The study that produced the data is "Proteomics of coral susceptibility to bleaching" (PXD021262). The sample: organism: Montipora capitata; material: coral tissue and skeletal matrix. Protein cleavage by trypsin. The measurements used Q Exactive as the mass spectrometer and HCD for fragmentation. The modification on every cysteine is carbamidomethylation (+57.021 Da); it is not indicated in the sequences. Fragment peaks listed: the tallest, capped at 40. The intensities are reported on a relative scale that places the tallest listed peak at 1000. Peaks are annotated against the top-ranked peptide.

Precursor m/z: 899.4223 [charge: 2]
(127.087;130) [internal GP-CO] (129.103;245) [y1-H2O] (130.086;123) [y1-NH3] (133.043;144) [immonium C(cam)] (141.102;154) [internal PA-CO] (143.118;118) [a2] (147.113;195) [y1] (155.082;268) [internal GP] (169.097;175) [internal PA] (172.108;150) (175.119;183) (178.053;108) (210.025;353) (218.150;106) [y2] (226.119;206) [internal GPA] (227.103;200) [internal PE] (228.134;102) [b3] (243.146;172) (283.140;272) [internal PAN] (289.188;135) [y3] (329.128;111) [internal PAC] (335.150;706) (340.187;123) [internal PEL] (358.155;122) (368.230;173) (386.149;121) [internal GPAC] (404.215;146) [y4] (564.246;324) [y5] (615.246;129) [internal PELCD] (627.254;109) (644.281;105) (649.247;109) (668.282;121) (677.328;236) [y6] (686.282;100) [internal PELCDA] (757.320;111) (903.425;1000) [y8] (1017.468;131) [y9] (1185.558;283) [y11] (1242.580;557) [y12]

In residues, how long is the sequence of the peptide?
Its length is 18 residues.

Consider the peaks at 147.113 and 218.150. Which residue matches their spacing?
Peak-to-peak difference 71.037; matches alanine (A), residue mass 71.037.

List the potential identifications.
1. GLGPACGPANPELCDAAK (99%)

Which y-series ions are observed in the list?
y1, y2, y3, y4, y5, y6, y8, y9, y11 and y12.

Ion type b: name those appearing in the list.
b3.

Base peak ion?
m/z 903.425 = y8; the last 8 residues (PELCDAAK), charge 1+.